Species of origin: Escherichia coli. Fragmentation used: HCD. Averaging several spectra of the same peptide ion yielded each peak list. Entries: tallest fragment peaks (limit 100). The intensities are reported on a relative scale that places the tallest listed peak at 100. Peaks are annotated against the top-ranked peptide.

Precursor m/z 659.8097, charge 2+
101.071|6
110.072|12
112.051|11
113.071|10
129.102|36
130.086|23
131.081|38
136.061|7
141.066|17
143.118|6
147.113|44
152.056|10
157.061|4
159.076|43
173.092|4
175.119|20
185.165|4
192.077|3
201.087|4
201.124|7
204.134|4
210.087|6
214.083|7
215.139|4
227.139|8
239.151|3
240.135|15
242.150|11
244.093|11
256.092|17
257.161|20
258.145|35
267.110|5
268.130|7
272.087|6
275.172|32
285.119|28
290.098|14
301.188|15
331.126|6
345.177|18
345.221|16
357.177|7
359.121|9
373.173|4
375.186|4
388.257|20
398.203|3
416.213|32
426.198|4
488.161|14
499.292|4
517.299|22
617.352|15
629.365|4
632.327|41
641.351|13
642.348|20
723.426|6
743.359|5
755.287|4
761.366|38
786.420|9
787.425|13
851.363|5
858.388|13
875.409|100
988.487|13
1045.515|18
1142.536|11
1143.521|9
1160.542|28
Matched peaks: 147.113 -> y1; 275.172 -> y2; 388.257 -> y3; 517.299 -> y4; 632.327 -> y5; 761.366 -> y6; 875.409 -> y7; 988.487 -> y8; 1045.515 -> y9; 1160.542 -> y10; 159.076 -> b2; 331.126 -> b4; 129.102 -> y1-H2O; 130.086 -> y1-NH3; 257.161 -> y2-H2O; 258.145 -> y2-NH3; 499.292 -> y4-H2O; 743.359 -> y6-H2O; 858.388 -> y7-NH3; 1142.536 -> y10-H2O; 1143.521 -> y10-NH3; 141.066 -> b2-H2O; 256.092 -> b3-H2O; 426.198 -> b5-H2O; 131.081 -> a2; 242.150 -> int(IQ); 244.093 -> int(NE); 357.177 -> int(LNE); 359.121 -> int(NED); 373.173 -> int(SS[Formyl]GL); 488.161 -> int(NEDE); 101.071 -> imm Q
Putative peptide: ASS[Formyl]GLNEDEIQK (very strong)
Taxon: Escherichia coli
Stretches of unproven order: A1-S2